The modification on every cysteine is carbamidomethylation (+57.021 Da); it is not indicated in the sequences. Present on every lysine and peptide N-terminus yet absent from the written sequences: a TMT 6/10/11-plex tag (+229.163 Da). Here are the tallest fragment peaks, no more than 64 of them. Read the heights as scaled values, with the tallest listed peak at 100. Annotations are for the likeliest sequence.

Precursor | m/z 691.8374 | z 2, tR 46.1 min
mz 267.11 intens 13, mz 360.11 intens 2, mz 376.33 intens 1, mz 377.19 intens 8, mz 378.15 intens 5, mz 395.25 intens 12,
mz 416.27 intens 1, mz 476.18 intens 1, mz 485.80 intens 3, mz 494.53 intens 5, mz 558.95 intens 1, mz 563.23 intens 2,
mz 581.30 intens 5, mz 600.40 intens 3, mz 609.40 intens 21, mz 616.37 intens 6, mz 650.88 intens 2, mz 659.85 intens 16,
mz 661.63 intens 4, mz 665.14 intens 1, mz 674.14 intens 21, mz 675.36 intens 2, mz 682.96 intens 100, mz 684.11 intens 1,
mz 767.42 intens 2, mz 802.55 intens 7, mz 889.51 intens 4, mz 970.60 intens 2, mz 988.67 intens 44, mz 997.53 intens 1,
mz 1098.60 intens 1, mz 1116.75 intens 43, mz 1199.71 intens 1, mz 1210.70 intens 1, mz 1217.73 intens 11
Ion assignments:
| m/z | ion |
|---|---|
| 267.11 | y2 +TM[+15.9949] |
| 395.25 | y3 +Q |
| 581.30 | y5 +SV |
| 767.42 | y7 +AD |
| 616.37 | b4 |
| 802.55 | b6 +AD |
| 889.51 | b7 +S |
| 988.67 | b8 +V |
| 1116.75 | b9 +Q |
| 1217.73 | b10 +T |
| 377.19 | y3-H2O |
| 970.60 | b8-H2O |
| 1199.71 | b10-H2O |
| 682.96 | p-H2O++ |
What it could be:
* GESLADSVQTM[+15.9949] [confident, 99%]
PTMs: oxidation on M11
Precursor mass error: +0.3 ppm
Share of listed intensity explained: 73%
From protein: Multifunctional protein CAD (CAD, P27708)
Residues: 2004-2014
Taxon: Homo sapiens

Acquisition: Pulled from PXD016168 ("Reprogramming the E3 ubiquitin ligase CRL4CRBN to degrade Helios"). The biological material was derived from Homo sapiens. Sample conditions: run type: fraction series; strain: Jurkat; material: cells; health: T-cell acute lymphoblastic leukemia cell line; time: 4 hours; tmt channels: vehicle (DMSO) x3, ALV1 1 µM, ALV2 1 µM; fraction: 18. The protein sample was treated with trypsin for digestion. Instrument: Orbitrap Fusion Lumos, CID. Expect fragment mass errors of up to 0.5 m/z.